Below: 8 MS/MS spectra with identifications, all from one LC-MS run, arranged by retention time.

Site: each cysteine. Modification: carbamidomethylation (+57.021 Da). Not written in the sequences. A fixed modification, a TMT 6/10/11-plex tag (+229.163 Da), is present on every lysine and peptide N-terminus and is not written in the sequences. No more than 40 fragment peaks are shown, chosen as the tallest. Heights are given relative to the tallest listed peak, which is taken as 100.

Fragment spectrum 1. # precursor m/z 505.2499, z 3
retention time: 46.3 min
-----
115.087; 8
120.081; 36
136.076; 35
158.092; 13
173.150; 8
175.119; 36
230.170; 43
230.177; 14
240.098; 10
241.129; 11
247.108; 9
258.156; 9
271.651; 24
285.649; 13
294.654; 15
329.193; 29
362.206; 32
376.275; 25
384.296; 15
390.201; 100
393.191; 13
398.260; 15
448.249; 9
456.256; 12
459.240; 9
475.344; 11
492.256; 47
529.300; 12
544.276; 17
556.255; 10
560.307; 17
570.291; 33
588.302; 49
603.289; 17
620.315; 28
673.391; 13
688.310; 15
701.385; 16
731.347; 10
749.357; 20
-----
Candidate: CPTLEQYAM[Oxidation]R
Chance of being right: 99%
Calculated monoisotopic mass: 1512.7268 Da
Ion assignments:
390.201: b(1)
588.302: b(3)
492.256: y(4)-CH4SO
230.170: cleaved tag
175.119: y(1)
136.076: immonium Y
570.291: b(3)-H2O
362.206: a(1)
329.193: y(3)-CH4SO
620.315: y(5)-CH4SO
749.357: y(6)-CH4SO
560.307: a(3)
701.385: b(4)
393.191: y(3)
673.391: a(4)
158.092: y(1)-NH3
556.255: y(4)
258.156: y(2)-CH4SO

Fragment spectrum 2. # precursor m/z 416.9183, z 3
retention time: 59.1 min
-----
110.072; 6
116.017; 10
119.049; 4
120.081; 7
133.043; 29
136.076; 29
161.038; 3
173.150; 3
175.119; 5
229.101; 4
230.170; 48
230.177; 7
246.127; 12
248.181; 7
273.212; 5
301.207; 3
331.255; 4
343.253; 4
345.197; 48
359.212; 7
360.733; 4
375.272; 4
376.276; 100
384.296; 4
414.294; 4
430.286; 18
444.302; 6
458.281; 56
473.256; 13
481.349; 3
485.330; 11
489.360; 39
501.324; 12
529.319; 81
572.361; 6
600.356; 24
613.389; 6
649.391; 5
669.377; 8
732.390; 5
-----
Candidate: DLAACIK
Chance of being right: 99%
Calculated monoisotopic mass: 1247.7313 Da
Ion assignments:
376.276: y(1)
529.319: b(3)
458.281: b(2)
345.197: b(1)
230.170: cleaved tag
489.360: y(2)
133.043: immonium C(cam)
600.356: b(4)
430.286: a(2)
501.324: a(3)
572.361: a(4)
649.391: y(3)

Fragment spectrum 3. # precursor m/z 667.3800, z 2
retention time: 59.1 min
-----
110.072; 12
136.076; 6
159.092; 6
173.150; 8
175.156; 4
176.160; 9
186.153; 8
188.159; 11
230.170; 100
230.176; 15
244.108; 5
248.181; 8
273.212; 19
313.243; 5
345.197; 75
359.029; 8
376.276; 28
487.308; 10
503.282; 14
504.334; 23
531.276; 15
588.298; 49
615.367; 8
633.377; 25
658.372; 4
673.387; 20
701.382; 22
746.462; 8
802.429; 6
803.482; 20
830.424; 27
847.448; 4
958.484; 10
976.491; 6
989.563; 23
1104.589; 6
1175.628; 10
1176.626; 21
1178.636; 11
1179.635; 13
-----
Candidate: DWGIEQK
Chance of being right: 99%
Calculated monoisotopic mass: 1332.7443 Da
Ion assignments:
230.170: cleaved tag
345.197: b(1)
588.298: b(3)
376.276: y(1)
830.424: b(5)
633.377: y(3)
504.334: y(2)
989.563: y(6)
701.382: b(4)
673.387: a(4)
803.482: y(5)
531.276: b(2)
503.282: a(2)
958.484: b(6)
487.308: y(2)-NH3
746.462: y(4)
615.367: y(3)-H2O
802.429: a(5)
159.092: immonium W
244.108: int WG
658.372: p-H2O++

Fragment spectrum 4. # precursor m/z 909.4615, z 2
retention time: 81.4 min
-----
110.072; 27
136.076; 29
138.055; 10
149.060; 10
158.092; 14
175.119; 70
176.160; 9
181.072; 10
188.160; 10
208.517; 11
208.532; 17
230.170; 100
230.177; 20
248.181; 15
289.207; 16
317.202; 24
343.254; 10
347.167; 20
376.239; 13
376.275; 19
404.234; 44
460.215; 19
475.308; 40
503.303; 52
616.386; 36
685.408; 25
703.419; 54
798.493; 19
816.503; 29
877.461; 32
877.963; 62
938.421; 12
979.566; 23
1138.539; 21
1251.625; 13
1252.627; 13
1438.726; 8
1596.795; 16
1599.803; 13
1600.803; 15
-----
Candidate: SSVISIYVSESM[Oxidation]DR
Chance of being right: 99%
Calculated monoisotopic mass: 1816.9080 Da
Ion assignments:
230.170: cleaved tag
175.119: y(1)
877.963: p-CH4SO++ iso1
703.419: b(5)
503.303: b(3)
404.234: b(2)
475.308: a(3)
616.386: b(4)
877.461: p-CH4SO++
136.076: immonium Y
816.503: b(6)
685.408: b(5)-H2O
317.202: b(1)
979.566: b(7)
1138.539: y(10)-CH4SO
460.215: y(4)-CH4SO
798.493: b(6)-H2O
289.207: a(1)
158.092: y(1)-NH3
1252.627: y(11)-CH4SO iso1
376.239: a(2)
1251.625: y(11)-CH4SO
938.421: y(8)-CH4SO

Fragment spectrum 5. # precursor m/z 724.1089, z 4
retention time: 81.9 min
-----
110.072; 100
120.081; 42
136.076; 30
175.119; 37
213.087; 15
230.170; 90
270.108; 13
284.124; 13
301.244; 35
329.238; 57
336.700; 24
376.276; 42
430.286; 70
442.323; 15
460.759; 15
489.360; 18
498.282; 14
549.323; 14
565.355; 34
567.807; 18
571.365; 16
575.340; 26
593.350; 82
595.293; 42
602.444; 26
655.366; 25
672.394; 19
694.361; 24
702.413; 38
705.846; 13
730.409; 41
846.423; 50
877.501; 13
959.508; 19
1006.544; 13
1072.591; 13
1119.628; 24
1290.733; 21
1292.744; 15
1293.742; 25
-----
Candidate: VTYHPDGPEGQAYDVDFTPPFRR
Chance of being right: 90%
Calculated monoisotopic mass: 2892.4034 Da
Ion assignments:
110.072: immonium H
230.170: cleaved tag
593.350: b(3)
430.286: b(2)
329.238: b(1)
120.081: immonium F
730.409: b(4)
702.413: a(4)
175.119: y(1)
301.244: a(1)
565.355: a(3)
136.076: immonium Y
575.340: y(4)
655.366: y(5)-NH3
336.700: y(5)++
672.394: y(5)
567.807: y(9)++
460.759: y(7)++
213.087: int PD
498.282: int PPFR
270.108: int PDG
284.124: int GPE
705.846: b(11)++

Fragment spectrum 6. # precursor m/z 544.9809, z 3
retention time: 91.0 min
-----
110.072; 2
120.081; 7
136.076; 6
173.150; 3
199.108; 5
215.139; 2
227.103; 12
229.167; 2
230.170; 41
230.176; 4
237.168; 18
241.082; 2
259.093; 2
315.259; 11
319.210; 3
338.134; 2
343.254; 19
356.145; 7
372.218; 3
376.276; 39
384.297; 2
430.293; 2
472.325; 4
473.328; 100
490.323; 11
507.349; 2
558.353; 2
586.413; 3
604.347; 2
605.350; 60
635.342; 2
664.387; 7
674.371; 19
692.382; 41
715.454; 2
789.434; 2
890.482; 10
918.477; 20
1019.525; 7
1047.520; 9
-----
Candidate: IFDSPEELPK
Chance of being right: 99%
Calculated monoisotopic mass: 1631.9176 Da
Ion assignments:
473.328: y(2)
605.350: b(3)
230.170: cleaved tag
692.382: b(4)
376.276: y(1)
918.477: b(6)
343.254: b(1)
674.371: b(4)-H2O
237.168: y(2)++
227.103: int PE
490.323: b(2)
315.259: a(1)
890.482: a(6)
1047.520: b(7)
356.145: int PEE
120.081: immonium F
664.387: a(4)
1019.525: a(7)
199.108: int PE-CO
586.413: y(3)
259.093: int EE
338.134: int PEE-H2O
715.454: y(4)
789.434: b(5)
241.082: int EE-H2O

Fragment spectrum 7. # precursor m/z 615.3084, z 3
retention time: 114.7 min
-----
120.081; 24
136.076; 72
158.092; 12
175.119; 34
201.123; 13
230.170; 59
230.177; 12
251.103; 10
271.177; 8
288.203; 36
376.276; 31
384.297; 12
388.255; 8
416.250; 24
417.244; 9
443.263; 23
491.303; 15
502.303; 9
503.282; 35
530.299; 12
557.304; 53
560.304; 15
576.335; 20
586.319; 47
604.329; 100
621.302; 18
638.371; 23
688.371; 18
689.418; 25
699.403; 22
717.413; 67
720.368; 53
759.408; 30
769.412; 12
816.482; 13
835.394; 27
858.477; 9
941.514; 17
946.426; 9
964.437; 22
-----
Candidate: WSTLVEDYGM[Oxidation]ELR
Chance of being right: 99%
Calculated monoisotopic mass: 1842.9025 Da
Ion assignments:
604.329: b(3)
136.076: immonium Y
717.413: b(4)
230.170: cleaved tag
720.368: y(6)-CH4SO
557.304: y(5)-CH4SO
586.319: b(3)-H2O
288.203: y(2)
503.282: b(2)
175.119: y(1)
835.394: y(7)-CH4SO
689.418: a(4)
416.250: b(1)
964.437: y(8)-CH4SO
699.403: b(4)-H2O
576.335: a(3)
621.302: y(5)
816.482: b(5)
158.092: y(1)-NH3
417.244: y(3)
388.255: a(1)
271.177: y(2)-NH3

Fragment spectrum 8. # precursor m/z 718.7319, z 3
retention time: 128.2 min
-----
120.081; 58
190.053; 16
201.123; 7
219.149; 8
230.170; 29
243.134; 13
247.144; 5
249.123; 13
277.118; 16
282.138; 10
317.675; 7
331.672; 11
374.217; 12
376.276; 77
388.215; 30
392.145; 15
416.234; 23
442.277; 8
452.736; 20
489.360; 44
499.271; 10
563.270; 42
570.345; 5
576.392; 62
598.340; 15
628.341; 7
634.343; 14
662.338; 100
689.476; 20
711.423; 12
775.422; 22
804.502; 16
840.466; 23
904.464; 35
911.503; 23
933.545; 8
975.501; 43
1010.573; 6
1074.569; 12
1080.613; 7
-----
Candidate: ADM[Oxidation]VIEAVFEDLSLK
Chance of being right: 99%
Calculated monoisotopic mass: 2153.1696 Da
Ion assignments:
662.338: b(4)
376.276: y(1)
576.392: y(3)
120.081: immonium F
489.360: y(2)
975.501: b(7)
563.270: b(3)
904.464: b(6)
230.170: cleaved tag
416.234: b(2)
840.466: b(6)-CH4SO
911.503: b(7)-CH4SO
775.422: b(5)
689.476: y(4)
277.118: int FE
804.502: y(5)
598.340: b(4)-CH4SO
392.145: int FED
634.343: a(4)
249.123: int FE-CO
243.134: int IE
711.423: b(5)-CH4SO
1074.569: b(8)
499.271: b(3)-CH4SO
219.149: int VF-CO
933.545: y(6)
1080.613: y(7)
201.123: int LS
1010.573: b(8)-CH4SO
247.144: int VF

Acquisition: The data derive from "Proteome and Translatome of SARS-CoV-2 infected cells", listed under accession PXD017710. The sample under study is from Homo sapiens. Recorded for this sample: run type: fraction series; material: cells; fraction: 4. The sample was digested using trypsin. Spectra from Q Exactive HF, fragmentation method HCD.